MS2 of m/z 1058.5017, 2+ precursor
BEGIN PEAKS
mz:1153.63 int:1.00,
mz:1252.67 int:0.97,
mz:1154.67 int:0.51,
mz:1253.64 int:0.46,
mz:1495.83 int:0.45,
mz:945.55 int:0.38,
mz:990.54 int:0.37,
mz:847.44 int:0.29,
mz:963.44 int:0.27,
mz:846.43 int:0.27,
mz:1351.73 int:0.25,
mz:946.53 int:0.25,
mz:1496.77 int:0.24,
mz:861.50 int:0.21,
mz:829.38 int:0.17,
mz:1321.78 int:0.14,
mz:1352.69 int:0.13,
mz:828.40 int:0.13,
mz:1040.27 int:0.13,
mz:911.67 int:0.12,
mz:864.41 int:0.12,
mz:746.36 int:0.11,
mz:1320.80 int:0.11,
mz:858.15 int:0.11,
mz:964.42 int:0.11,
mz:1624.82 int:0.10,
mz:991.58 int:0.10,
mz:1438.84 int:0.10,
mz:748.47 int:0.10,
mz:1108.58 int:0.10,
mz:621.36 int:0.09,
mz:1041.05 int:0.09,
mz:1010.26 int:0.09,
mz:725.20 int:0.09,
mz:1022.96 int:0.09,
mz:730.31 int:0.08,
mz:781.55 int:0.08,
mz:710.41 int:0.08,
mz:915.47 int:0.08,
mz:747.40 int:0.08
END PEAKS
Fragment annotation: 621.36 b5 | 746.36 y6 | 748.47 b7-17 or y13^2 | 846.43 b8-18 | 847.44 b8-17 | 861.50 y7 | 864.41 b8 | 911.67 y16-18^2 | 945.55 b9-18 | 963.44 b9 | 964.42 b9 isotope | 990.54 y8 | 991.58 y8 isotope | 1108.58 b10-18 | 1153.63 y9 | 1154.67 y9 isotope | 1252.67 y10 | 1253.64 y10 isotope | 1351.73 y11 | 1438.84 y12 | 1495.83 y13 | 1496.77 y13 isotope | 1624.82 y14
Rank 1: IYNTEGSVVYEDS[Formyl]LELEK (85%)
Monoisotopic mass: 2114.9896 Da
Bond coverage: 9 of 17
Organism: Saccharomyces cerevisiae
Observed mass: 2114.989 Da
Order not fixed by the main ion series: I1-T4, S13-K18

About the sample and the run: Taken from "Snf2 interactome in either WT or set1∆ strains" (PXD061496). Origin (species): Saccharomyces cerevisiae. The protease here was trypsin. For these measurements the instrument was Orbitrap Fusion. Fragment masses are of low resolution, good to about 0.5 m/z.